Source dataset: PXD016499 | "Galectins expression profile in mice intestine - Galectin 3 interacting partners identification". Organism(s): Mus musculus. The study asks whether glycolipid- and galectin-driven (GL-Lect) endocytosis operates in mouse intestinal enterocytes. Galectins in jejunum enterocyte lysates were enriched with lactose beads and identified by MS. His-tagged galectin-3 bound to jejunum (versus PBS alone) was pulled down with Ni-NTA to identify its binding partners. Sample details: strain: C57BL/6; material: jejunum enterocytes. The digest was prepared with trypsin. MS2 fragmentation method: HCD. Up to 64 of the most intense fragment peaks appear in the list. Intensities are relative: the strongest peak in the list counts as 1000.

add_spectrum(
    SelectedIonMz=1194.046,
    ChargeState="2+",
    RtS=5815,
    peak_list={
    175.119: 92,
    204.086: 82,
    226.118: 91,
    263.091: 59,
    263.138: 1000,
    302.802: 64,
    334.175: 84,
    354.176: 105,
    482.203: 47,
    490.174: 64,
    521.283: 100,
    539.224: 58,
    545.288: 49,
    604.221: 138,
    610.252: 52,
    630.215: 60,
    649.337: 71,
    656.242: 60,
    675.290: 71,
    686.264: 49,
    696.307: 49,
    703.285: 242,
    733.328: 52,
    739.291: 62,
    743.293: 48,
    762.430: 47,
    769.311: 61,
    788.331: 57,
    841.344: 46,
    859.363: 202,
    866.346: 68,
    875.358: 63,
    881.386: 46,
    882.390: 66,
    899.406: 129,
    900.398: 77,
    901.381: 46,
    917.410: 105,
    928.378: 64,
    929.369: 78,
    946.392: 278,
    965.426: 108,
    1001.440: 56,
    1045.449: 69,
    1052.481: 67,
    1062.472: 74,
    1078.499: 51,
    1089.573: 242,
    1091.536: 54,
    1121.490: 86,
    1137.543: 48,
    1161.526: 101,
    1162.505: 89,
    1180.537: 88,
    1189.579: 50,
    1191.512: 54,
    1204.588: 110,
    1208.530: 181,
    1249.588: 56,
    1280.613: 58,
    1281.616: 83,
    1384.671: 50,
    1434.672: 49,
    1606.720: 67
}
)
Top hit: LVEEYM[Oxidation]GDTEDPETLQAQFR, 90%
Modified residues: oxidation on M6; Chemical formula: C102H155N25O39S; Calculated mass: 2386.0635 Da; Bond coverage: 8 of 19; Neutral mass: 2386.077 Da; Peptide ends: one end was not made by the enzyme; Order not fixed by the main ion series: L1-M6, G7-D8, T9-E10, P12-T14, A17-F19
Annotation: 175.12 y1 | 521.28 y4 | 649.34 y5 | 762.43 y6 | 1089.57 y9 | 1204.59 y10 | 1434.67 y12 | 1606.72 y14